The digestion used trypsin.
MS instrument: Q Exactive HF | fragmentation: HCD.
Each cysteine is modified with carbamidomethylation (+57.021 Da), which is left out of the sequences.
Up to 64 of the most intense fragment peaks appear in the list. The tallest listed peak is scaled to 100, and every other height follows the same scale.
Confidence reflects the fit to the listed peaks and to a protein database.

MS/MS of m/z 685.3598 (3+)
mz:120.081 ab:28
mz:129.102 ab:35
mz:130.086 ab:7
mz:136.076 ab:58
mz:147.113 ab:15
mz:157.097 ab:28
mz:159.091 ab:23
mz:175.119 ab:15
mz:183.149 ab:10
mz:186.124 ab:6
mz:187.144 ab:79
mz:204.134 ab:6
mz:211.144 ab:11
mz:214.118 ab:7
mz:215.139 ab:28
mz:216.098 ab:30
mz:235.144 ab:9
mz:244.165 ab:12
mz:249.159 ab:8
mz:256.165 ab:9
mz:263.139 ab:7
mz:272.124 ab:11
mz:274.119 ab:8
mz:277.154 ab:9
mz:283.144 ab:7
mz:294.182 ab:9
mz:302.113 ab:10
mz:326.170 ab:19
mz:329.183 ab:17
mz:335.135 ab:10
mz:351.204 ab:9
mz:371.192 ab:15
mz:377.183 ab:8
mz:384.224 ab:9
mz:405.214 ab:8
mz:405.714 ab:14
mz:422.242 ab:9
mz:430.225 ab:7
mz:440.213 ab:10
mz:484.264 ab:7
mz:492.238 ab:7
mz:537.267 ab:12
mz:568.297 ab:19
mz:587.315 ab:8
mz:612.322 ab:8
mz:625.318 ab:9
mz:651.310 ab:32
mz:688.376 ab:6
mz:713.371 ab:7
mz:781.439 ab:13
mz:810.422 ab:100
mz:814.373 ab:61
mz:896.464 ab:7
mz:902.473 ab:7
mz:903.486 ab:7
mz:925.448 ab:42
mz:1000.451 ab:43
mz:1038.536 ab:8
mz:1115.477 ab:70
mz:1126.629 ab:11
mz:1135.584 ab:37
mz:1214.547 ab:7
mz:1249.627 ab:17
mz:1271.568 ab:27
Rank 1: TLSQIYVNPLDPTQTAHR (very strong, 99%)
Mods: none
Chemical formula: C90H144N26O29
Calculated mass: 2053.0593 Da
Mass error: -0.8 ppm
Explained intensity: 43%
Cleavages seen: 11 of 17
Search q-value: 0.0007
Assigned peaks:
136.076	imm(Y)
175.119	y1
187.144	a2
215.139	b2
326.170	int PLD
329.183	int LSQ
377.183	int YVN
405.214	int QIY
405.714	y7++
430.225	b4
440.213	int NPLD
484.264	y4
568.297	y10++
612.322	y5
625.318	y11++
713.371	y6
810.422	y7
925.448	y8
1038.536	y9
1135.584	y10
1249.627	y11